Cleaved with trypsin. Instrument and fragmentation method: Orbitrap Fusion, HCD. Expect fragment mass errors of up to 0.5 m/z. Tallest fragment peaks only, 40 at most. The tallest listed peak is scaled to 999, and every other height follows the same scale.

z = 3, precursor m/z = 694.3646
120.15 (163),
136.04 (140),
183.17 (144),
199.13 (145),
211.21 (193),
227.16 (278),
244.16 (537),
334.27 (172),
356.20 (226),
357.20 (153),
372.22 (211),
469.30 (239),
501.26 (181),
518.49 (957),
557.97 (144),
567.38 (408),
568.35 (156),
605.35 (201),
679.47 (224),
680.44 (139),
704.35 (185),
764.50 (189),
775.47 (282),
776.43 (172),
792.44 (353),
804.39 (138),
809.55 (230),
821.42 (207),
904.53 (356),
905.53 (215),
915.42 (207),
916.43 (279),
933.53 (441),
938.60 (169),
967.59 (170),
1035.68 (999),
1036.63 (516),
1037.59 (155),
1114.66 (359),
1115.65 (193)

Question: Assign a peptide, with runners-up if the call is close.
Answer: EGFVEQNEIPEELPLLPK
Est. probability: 99%
Alternatives: n/a

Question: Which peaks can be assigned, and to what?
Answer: 244.16 = y2, 567.38 = y5, 809.55 = y7, 938.60 = y8, 1035.68 = y9, 518.49 = y9 2+, 334.27 = b3, 804.39 = b7, 933.53 = b8, 227.16 = y2-NH3, 967.59 = y17-H2O 2+, 915.42 = b8-H2O, 916.43 = b8-NH3, 120.15 = imm(F), 568.35 = y5 13C, 1036.63 = y9 13C